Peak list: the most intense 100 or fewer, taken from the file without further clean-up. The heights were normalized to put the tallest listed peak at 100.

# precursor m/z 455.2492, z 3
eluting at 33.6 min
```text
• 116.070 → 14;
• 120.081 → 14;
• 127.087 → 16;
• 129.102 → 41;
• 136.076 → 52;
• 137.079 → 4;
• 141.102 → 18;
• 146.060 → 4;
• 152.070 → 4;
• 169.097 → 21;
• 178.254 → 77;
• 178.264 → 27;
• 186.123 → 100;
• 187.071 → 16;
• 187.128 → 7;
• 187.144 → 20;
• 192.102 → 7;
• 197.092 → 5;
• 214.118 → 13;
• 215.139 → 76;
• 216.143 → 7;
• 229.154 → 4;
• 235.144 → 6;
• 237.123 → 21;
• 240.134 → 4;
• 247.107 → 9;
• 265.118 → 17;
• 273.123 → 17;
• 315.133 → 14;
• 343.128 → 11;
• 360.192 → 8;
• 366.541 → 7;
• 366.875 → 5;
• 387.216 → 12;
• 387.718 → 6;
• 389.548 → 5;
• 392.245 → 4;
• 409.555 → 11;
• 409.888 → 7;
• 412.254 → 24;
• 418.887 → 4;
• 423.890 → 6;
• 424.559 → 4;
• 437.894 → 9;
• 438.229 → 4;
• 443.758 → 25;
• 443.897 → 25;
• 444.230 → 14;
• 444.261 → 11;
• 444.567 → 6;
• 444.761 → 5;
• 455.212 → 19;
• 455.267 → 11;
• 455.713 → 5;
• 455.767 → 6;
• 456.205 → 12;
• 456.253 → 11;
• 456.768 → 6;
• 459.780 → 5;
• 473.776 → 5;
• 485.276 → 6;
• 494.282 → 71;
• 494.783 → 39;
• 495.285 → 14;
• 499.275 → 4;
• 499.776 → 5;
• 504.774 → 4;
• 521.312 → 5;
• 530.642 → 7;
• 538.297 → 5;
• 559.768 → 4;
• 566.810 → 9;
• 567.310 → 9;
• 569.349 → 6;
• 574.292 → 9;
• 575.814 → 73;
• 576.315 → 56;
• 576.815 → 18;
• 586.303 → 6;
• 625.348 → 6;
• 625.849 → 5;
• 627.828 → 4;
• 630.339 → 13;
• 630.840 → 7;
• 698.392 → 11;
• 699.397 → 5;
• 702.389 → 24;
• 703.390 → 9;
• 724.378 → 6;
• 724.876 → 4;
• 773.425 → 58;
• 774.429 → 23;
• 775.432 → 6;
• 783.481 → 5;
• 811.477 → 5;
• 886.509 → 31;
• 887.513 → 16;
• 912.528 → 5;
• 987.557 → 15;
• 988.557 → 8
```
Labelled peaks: y5 574.292, y6 +K 702.389, y7 +A 773.425, y7++ 387.216, y8 +I 886.509, y8++ 443.758, y9 +T 987.557, y9++ 494.282, y10++ +Y 575.814, y11++ +V 625.348, b2 +NV 214.118, b8++ 473.776, y2-H2O 187.071, y9-H2O++ 485.276, y10-H2O++ 566.810, b2-NH3 197.092, a2 186.123, int TI-CO 187.144, int TI 215.139, int YT-CO 237.123, int YT-H2O 247.107, int YT 265.118, Imm-Y 136.076, Imm-Y M+1 137.079, a2 M+1 187.128, int TI M+1 216.143, y7++ M+1 387.718, y8++ M+1 444.261, y8++ M+2 444.761, y9++ M+1 494.783, y9++ M+2 495.285, y10-H2O++ M+1 567.310, y10++ M+1 576.315, y10++ M+2 576.815, y11++ M+1 625.849, y6 M+1 703.390, y7 M+1 774.429, y7 M+2 775.432, y8 M+1 887.513, y9 M+1 988.557
Call: NVYTIAKRNVEG
Certainty: 99%
Could also be: n/a
Modifications: none
Elemental formula: C59H98N18O19
Theoretical neutral mass: 1362.7256 Da
Precursor mass error: +0.2 ppm
Intensity explained: 59%
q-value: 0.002
Source protein: AP-2 complex subunit beta (AP2B1, P63010)
Order not fixed by the main ion series: N9-G12

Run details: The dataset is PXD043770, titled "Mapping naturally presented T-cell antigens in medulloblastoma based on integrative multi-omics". Source species: Homo sapiens. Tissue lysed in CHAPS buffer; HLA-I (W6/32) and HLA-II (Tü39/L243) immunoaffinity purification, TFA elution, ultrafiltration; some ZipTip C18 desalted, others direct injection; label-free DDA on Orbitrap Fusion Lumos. The sample: material: brain tumor tissue; clinical group: medulloblastoma; extract: HLA class II immunoprecipitation (Tü39 and L243). No protease digestion was performed before the peptides were measured. Fragmentation was carried out by HCD, with Orbitrap Fusion Lumos as the instrument.